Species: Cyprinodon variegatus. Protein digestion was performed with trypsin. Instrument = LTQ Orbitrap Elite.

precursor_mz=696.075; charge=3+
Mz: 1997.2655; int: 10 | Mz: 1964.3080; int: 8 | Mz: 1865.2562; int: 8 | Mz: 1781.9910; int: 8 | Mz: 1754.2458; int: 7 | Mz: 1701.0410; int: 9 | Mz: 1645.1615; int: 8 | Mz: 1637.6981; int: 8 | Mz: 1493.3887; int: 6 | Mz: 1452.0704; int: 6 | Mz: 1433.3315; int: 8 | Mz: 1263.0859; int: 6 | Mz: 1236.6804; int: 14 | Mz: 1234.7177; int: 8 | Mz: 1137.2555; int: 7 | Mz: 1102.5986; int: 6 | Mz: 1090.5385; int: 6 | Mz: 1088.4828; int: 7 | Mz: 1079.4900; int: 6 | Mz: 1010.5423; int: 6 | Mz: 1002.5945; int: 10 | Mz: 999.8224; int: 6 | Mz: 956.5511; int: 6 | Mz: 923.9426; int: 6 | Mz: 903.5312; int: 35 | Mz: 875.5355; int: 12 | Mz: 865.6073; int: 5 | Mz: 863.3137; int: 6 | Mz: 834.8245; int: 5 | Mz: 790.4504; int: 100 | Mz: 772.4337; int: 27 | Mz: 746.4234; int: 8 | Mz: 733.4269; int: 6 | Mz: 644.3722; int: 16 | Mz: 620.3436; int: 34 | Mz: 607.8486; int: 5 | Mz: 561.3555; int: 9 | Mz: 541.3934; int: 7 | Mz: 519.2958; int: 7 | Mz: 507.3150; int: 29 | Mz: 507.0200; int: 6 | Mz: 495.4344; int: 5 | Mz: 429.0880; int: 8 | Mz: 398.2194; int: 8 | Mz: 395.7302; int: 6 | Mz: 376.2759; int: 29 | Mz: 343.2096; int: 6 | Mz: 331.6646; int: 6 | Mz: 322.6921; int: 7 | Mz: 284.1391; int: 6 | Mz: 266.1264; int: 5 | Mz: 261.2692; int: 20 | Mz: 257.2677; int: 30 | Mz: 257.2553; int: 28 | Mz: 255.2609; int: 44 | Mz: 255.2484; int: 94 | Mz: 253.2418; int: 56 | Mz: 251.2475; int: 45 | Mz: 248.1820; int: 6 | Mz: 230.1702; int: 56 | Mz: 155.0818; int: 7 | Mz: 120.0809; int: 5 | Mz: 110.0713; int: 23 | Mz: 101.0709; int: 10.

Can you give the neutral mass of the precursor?
The calculation (m/z − 1.00728) × 3 returns 2085.203 Da.

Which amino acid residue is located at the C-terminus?
It is lysine (K).

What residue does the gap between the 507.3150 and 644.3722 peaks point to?
The step is 137.0572; histidine (H) has residue mass 137.0589 and matches it.

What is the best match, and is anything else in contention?
1. (tmt)-STTTIGLVQALGAHMK(tmt) 99%

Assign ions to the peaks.
101.0709 (Q immonium), 110.0713 (H immonium), 230.1702 (cleaved tag), 266.1264 (internal-GAH), 322.6921 (y3(2+)), 376.2759 (y1), 507.3150 (y2), 519.2958 (b3), 620.3436 (b4), 644.3722 (y3), 733.4269 (b5), 772.4337 (y5), 790.4504 (b6), 875.5355 (a7), 903.5312 (b7), 956.5511 (y7), 1002.5945 (b8)

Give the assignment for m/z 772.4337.
Identity of m/z 772.4337: y5 - the last 5 residues (GAHMK), charge 1+.

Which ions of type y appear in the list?
y1, y2, y3, y5 and y7.